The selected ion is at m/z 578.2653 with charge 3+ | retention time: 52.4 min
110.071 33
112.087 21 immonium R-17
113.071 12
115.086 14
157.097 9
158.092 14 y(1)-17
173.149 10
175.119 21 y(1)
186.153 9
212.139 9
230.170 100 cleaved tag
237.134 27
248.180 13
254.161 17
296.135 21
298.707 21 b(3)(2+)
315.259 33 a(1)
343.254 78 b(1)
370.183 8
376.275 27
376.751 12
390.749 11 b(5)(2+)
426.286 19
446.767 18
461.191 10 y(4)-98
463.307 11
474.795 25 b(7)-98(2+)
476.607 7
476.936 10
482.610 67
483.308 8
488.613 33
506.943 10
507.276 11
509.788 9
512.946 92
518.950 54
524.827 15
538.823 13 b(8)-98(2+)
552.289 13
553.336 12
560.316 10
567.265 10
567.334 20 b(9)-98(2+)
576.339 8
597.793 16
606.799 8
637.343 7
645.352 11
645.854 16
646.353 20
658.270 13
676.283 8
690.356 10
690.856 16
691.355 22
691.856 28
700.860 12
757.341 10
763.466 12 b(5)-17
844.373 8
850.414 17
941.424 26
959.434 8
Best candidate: [+229.1629]-IPRPSVS[+79.9663]QGC[+57.0215]S[+79.9663]R
Match confidence: 80%
Could also be: [+229.1629]-IPRPS[+79.9663]VSQGC[+57.0215]S[+79.9663]R - 20%
Source protein: CLIP-associating protein 2 (CLASP2, O75122) | Precursor neutral mass: 1731.774 Da

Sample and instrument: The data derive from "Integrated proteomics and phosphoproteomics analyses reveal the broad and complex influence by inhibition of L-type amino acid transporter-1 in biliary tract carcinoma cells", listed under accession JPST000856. Sample source (organism): Homo sapiens. Experimental condition: strain: HuCCT1; material: biliary tract cancer cells; extract: IMAC phosphopeptide enrichment. The proteins underwent trypsin digestion. The mass spectrometer used for acquisition was Q Exactive.